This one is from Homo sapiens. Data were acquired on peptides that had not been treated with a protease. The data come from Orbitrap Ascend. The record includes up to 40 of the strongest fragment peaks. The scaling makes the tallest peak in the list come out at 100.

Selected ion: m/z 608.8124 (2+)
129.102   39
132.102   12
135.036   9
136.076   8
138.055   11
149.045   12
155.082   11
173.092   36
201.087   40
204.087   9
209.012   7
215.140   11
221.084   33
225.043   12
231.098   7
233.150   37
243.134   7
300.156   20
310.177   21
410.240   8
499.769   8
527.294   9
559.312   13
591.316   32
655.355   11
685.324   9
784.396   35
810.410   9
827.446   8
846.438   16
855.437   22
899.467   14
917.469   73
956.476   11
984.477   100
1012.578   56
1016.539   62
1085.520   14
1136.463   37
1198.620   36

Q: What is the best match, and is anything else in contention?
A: AEVAQREAETL
Reliability: 99%

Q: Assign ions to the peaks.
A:
ion	m/z
y1	132.10
a2	173.09
b2	201.09
y2-H2O	215.14
internal ET	231.10
y2	233.15
b3	300.16
y9-H2O^2	499.77
b6	655.36
b7	784.40
y7	846.44
b8	855.44
y8-H2O	899.47
y8	917.47
a9	956.48
b9	984.48
y9	1016.54
b10	1085.52

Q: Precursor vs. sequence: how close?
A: Theory gives m/z 608.8120; the error is then +0.6 ppm.

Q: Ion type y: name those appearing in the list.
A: y1, y2, y7, y8 and y9.

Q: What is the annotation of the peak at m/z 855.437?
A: You are looking at b8 at m/z 855.437, which corresponds to the first 8 residues (AEVAQREA), charge 1+.

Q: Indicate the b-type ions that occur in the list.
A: b2, b3, b6, b7, b8, b9 and b10.